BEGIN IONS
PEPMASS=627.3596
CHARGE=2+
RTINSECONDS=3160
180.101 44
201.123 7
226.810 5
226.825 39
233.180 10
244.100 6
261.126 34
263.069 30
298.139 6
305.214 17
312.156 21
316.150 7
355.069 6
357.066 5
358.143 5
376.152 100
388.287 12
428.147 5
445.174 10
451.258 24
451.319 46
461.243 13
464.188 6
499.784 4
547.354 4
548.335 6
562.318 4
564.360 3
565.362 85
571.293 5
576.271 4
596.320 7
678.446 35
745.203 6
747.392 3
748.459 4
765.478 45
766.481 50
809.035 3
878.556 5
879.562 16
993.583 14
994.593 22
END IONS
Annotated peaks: 201.123: internal-LS, 261.126: b2, 263.069: internal-M(+15.99)D, 298.139: internal-DLS-18, 305.214: intact tag, 312.156: b3-64, 316.150: internal-DLS, 358.143: b3-18, 376.152: b3, 451.319: y1, 547.354: y2-18, 548.335: y2-17, 565.362: y2, 576.271: b5, 678.446: y3, 765.478: y4, 878.556: y5, 993.583: y6
Best hit: LM(+15.99)DLSINK(+304.21)
Reliability: confident
PTMs: oxidation on M2 and a TMTpro tag on K8; Molecular formula: C48[13C]7H97N11[15N]2O17S; Calculated mass: 1252.7022 Da; Mass error: +2.0 ppm; Bond coverage: 6 of 7

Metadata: The proteins had been digested by trypsin. These spectra were measured on Orbitrap Fusion Lumos.